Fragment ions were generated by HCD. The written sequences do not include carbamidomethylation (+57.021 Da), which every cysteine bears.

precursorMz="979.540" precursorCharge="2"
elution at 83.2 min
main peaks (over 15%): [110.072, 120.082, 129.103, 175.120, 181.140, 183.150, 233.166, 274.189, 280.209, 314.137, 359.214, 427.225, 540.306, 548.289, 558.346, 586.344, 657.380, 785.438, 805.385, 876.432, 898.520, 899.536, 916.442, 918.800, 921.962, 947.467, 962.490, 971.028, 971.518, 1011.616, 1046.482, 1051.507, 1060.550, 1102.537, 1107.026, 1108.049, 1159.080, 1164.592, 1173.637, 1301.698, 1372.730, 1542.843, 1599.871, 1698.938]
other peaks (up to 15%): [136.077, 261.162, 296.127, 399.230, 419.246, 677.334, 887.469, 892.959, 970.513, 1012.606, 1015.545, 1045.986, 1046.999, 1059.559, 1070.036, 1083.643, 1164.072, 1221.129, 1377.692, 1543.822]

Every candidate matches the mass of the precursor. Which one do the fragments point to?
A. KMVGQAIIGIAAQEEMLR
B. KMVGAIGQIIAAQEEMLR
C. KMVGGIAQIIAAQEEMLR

C, namely KMVGGIAQIIAAQEEMLR.

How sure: 99%
Annotation:
- y1, 175.120
- y3, 419.246
- y4, 548.289
- y5, 677.334
- y6, 805.385
- y7, 876.432
- y8, 947.467
- y9, 1060.550
- y10, 1173.637
- y11, 1301.698
- y12, 1372.730
- y14, 1542.843
- y15, 1599.871
- y16, 1698.938
- b3, 359.214
- b6, 586.344
- b7, 657.380
- b8, 785.438
- b9, 898.520
- b10, 1011.616
- a6, 558.346
- precursor-17(2+), 971.028